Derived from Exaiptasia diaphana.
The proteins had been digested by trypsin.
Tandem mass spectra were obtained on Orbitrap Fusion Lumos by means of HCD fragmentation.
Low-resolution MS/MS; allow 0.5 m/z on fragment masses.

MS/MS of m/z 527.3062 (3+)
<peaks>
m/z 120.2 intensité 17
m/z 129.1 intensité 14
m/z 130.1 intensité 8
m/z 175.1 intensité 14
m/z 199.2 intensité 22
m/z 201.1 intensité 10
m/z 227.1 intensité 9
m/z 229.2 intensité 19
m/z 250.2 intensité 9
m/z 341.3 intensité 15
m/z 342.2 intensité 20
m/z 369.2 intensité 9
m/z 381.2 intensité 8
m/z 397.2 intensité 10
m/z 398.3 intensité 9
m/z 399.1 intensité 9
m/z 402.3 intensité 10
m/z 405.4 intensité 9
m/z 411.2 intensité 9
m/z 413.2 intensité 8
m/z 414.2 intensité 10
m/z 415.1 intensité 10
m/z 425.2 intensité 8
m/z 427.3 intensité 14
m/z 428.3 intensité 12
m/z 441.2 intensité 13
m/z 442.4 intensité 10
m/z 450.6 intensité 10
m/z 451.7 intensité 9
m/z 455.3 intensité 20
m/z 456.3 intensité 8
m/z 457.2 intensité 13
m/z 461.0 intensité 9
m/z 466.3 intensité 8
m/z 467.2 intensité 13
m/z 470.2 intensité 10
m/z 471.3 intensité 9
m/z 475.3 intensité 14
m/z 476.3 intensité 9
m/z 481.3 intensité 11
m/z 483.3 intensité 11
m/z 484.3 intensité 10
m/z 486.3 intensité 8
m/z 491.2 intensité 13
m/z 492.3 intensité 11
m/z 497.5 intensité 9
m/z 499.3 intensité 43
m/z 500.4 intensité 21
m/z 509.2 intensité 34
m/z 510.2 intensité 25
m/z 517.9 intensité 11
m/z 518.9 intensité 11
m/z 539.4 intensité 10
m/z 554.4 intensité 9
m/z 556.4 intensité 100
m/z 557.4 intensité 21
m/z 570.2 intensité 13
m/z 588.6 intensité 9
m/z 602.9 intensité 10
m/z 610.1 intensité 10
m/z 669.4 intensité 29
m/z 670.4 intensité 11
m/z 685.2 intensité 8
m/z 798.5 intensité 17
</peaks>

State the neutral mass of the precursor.
Subtract 1.00728 from the m/z and multiply the result by 3: 1578.897 Da.

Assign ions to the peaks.
| m/z | ion |
|---|---|
| 175.1 | y1 |
| 402.3 | y3 |
| 499.3 | y4 |
| 556.4 | y5 |
| 669.4 | y6 |
| 227.1 | b2 |
| 342.2 | b3 |
| 455.3 | b4 |
| 798.5 | b7 |
| 199.2 | a2 |
| 554.4 | b5 or y10-H2O^2 |
| 557.4 | y5 isotope |
| 670.4 | y6 isotope |

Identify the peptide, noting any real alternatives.
LLDIVEDLIGPNIR, probability 0.99